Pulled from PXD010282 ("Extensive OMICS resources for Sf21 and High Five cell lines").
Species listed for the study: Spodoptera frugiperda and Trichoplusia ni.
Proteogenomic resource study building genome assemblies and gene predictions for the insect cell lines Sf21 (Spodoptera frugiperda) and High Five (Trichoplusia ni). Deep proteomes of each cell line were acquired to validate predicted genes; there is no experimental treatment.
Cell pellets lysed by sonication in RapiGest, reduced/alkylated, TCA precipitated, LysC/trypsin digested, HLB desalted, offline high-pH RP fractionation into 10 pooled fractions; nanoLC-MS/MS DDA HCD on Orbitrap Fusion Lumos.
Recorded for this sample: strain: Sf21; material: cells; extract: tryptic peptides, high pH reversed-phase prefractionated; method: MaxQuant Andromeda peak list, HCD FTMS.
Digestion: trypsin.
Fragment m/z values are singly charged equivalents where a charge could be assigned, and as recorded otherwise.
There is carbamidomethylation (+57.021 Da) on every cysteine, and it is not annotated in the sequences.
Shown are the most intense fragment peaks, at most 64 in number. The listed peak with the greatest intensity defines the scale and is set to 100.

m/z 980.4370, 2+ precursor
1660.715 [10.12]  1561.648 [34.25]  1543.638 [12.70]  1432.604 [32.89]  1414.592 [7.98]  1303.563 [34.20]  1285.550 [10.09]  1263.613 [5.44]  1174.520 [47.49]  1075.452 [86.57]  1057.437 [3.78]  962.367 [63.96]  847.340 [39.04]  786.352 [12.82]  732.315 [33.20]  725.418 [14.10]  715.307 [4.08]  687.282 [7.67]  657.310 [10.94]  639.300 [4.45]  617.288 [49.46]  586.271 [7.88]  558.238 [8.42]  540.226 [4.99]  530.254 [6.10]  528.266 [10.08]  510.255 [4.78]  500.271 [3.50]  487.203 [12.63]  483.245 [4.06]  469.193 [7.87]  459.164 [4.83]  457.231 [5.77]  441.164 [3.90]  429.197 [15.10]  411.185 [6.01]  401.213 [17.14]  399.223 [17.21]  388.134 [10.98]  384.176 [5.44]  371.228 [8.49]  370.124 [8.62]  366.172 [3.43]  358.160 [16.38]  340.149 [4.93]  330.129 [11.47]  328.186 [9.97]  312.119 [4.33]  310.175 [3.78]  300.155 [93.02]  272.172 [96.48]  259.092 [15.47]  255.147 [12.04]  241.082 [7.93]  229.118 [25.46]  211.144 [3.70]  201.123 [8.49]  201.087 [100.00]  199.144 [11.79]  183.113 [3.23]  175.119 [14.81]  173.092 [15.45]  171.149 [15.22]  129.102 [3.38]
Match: AEVVEEEVLDDDSEEPR [99%]
Modified residues: none; Monoisotopic mass: 1958.8593 Da; Mass error: +0.1 ppm; Matched intensity: 89%; Backbone bonds with an ion: 15 of 16; Precursor neutral mass: 1958.859 Da; Stretches of unproven order: A1-E2
What each peak is:
1660.715 [10.12](y14)  1561.648 [34.25](y13)  1543.638 [12.70](y13-18)  1432.604 [32.89](y12)  1414.592 [7.98](y12-18)  1303.563 [34.20](y11)  1285.550 [10.09](y11-18)  1263.613 [5.44](none)  1174.520 [47.49](y10)  1075.452 [86.57](y9)  1057.437 [3.78](y9-18)  962.367 [63.96](y8)  847.340 [39.04](y7)  786.352 [12.82](b7)  732.315 [33.20](y6)  725.418 [14.10](none)  715.307 [4.08](none)  687.282 [7.67](none)  657.310 [10.94](b6)  639.300 [4.45](b6-18)  617.288 [49.46](y5)  586.271 [7.88](none)  558.238 [8.42](none)  540.226 [4.99](none)  530.254 [6.10](y4)  528.266 [10.08](b5)  510.255 [4.78](b5-18)  500.271 [3.50](a5)  487.203 [12.63](VEEE internal)  483.245 [4.06](none)  469.193 [7.87](none)  459.164 [4.83](none)  457.231 [5.77](EVVE internal)  441.164 [3.90](none)  429.197 [15.10](none)  411.185 [6.01](none)  401.213 [17.14](y3)  399.223 [17.21](b4)  388.134 [10.98](EEE internal)  384.176 [5.44](none)  371.228 [8.49](a4)  370.124 [8.62](EEE-18 internal)  366.172 [3.43](none)  358.160 [16.38](VEE internal)  340.149 [4.93](VEE-18 internal)  330.129 [11.47](none)  328.186 [9.97](EVV internal)  312.119 [4.33](none)  310.175 [3.78](EVV-18 internal)  300.155 [93.02](b3)  272.172 [96.48](y2)  259.092 [15.47](EE internal)  255.147 [12.04](y2-17)  241.082 [7.93](EE-18 internal)  229.118 [25.46](EV internal)  211.144 [3.70](none)  201.123 [8.49](EV-28 internal)  201.087 [100.00](b2)  199.144 [11.79](VV internal)  183.113 [3.23](none)  175.119 [14.81](y1)  173.092 [15.45](a2)  171.149 [15.22](VV-28 internal)  129.102 [3.38](none)